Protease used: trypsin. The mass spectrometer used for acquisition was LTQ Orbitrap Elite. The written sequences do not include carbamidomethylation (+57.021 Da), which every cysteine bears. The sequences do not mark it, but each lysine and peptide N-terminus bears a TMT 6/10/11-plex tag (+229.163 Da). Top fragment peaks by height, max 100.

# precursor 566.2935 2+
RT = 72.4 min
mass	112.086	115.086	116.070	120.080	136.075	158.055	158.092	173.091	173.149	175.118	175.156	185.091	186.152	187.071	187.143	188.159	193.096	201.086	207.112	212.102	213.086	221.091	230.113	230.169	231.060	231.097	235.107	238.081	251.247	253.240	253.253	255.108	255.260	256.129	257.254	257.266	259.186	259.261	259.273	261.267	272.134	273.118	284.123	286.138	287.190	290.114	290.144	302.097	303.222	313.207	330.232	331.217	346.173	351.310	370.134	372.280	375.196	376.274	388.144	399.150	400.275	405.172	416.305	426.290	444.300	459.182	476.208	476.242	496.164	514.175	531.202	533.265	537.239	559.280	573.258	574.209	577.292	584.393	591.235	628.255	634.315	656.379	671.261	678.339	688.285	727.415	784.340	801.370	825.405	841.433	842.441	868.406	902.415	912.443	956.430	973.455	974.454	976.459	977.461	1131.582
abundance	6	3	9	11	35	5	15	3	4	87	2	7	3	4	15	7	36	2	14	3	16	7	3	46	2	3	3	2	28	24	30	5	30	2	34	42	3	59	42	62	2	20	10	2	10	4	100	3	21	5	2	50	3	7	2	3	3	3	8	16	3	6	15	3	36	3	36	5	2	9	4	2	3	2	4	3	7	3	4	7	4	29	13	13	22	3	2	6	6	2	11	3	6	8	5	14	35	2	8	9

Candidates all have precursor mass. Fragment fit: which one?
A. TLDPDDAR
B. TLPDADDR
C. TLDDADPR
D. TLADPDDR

Option B. Matching the b and y ions to the spectrum gives 8 for A, 12 for B, 6 for C and 9 for D.

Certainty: 99%
Peaks accounted for: 175.118: y1, 290.144: y2, 405.172: y3, 476.208: y4, 591.235: y5, 688.285: y6, 801.370: y7, 331.217: b1, 444.300: b2, 656.379: b4, 727.415: b5, 842.441: b6, 158.092: y1-NH3, 272.134: y2-H2O, 273.118: y2-NH3, 388.144: y3-NH3, 459.182: y4-NH3, 574.209: y5-NH3, 671.261: y6-NH3, 784.340: y7-NH3, 426.290: b2-H2O, 303.222: a1, 416.305: a2, 1131.582: prec, 284.123: PDA internal, 302.097: DAD internal, 399.150: PDAD internal, 514.175: PDADD internal, 112.086: immonium R-NH3, 230.169: cleaved tag